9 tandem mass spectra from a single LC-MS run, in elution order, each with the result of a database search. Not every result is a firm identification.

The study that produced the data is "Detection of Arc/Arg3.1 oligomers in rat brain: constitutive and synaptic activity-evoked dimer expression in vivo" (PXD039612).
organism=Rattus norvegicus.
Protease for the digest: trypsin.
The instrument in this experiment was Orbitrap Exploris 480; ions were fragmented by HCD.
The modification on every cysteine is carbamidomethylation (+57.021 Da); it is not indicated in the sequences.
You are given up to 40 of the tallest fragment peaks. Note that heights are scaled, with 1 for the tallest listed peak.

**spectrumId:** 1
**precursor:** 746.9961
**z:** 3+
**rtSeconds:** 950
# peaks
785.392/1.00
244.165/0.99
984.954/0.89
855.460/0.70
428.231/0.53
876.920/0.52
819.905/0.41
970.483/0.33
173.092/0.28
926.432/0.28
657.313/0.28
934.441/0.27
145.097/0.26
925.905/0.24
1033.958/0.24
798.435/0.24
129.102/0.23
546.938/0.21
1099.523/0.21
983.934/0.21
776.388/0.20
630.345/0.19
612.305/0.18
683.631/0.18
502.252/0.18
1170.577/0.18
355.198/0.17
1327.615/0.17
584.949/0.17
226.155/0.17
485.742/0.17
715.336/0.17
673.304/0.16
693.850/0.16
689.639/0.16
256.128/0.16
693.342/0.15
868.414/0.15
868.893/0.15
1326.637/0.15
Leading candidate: no reliable match

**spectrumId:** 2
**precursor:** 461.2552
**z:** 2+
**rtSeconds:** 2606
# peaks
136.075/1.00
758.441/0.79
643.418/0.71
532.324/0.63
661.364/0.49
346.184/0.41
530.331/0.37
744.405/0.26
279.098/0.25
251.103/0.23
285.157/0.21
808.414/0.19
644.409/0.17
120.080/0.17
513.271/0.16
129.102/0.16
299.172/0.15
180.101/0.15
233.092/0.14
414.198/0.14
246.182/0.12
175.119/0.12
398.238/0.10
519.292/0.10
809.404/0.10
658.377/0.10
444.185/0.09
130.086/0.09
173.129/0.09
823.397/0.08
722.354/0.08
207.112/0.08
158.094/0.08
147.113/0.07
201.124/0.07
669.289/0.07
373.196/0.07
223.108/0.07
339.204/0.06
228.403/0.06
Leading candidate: YDLGQVVK
How sure: strong, 90%
Elemental formula: C42H68N10O13; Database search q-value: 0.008
Interpreted peaks: 129.102 y1-18 | 130.086 y1-17 | 136.075 imm. Y | 147.113 y1 | 246.182 y2 | 251.103 a2 | 279.098 b2 | 285.157 int. GQV | 299.172 int. LGQ | 398.238 int. LGQV | 414.198 int. DLGQ | 530.331 y5 | 643.418 y6 | 758.441 y7

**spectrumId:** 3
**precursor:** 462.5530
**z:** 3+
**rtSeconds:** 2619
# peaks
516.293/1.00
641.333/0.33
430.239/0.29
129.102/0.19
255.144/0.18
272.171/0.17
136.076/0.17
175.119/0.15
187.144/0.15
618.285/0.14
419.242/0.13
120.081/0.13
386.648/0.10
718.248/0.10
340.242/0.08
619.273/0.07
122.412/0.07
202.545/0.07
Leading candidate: no confident match

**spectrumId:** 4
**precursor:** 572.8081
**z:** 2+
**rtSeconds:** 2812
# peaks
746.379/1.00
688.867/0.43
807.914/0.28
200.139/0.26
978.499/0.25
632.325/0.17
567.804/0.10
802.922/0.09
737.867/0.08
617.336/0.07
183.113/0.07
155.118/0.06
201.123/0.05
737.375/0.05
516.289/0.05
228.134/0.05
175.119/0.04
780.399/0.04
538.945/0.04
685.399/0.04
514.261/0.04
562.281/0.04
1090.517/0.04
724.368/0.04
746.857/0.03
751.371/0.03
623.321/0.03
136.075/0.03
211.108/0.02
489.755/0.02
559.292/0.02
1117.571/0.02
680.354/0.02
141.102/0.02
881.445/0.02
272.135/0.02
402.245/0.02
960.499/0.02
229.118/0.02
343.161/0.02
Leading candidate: unassigned
Seems to contain ions of: NLDIERPTYTNLNR [z=3] - 175.119 y1 | 228.134 b2 | 343.161 b3 | 402.245 y3 | 516.289 y4 | 617.336 y5 | 780.399 y6 | 881.445 y7 | 978.499 y8

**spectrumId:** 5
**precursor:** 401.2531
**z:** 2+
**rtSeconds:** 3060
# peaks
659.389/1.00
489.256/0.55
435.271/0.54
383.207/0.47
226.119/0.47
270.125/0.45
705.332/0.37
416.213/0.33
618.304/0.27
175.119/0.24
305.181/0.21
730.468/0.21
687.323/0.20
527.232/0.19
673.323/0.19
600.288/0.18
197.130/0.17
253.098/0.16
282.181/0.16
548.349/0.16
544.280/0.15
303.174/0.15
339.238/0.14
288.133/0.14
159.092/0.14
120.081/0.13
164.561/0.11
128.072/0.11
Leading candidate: not identified

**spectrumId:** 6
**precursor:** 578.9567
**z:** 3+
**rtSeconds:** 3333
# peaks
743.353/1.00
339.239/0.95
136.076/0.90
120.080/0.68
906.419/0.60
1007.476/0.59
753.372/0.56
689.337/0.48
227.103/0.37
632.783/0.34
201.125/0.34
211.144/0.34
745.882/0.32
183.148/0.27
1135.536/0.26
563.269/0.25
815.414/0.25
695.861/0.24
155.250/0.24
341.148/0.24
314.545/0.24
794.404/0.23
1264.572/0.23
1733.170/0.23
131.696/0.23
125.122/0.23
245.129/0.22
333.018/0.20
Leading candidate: none found

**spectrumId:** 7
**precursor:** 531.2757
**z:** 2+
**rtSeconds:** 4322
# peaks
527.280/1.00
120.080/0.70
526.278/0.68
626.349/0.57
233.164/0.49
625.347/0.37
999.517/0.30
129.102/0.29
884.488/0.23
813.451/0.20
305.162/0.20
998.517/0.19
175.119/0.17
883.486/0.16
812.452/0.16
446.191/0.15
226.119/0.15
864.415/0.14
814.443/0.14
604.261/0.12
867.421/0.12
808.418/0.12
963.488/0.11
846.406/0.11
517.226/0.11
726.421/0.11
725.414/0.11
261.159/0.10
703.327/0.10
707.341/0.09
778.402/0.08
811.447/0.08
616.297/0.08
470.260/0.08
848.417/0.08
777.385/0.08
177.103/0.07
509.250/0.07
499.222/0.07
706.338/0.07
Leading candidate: not identified
Seems to contain ions of: FISDKDASVVGFFR [z=3] - 175.119 y1 | 261.159 b2 | 526.278 y4 | 625.347 y5 | 706.338 b6 | 811.447 y7 | 864.415 b8

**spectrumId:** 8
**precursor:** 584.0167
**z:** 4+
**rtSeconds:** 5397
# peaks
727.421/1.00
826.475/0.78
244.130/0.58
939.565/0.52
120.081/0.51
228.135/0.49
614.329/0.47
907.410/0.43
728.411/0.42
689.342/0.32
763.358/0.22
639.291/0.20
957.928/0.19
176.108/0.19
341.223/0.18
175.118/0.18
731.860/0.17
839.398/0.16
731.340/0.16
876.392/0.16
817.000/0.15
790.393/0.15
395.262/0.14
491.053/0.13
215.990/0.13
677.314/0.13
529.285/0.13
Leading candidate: not identified

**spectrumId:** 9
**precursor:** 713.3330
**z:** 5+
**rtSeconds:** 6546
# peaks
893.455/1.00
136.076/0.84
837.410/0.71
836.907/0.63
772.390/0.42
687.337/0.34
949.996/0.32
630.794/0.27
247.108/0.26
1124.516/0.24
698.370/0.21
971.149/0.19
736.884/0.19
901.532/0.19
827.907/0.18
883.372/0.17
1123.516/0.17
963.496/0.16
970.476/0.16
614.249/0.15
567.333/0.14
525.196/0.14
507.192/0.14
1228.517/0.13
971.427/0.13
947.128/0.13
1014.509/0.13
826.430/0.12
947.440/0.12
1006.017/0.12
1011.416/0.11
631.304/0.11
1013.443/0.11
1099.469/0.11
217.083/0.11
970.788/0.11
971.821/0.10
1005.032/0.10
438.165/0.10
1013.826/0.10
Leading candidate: no confident match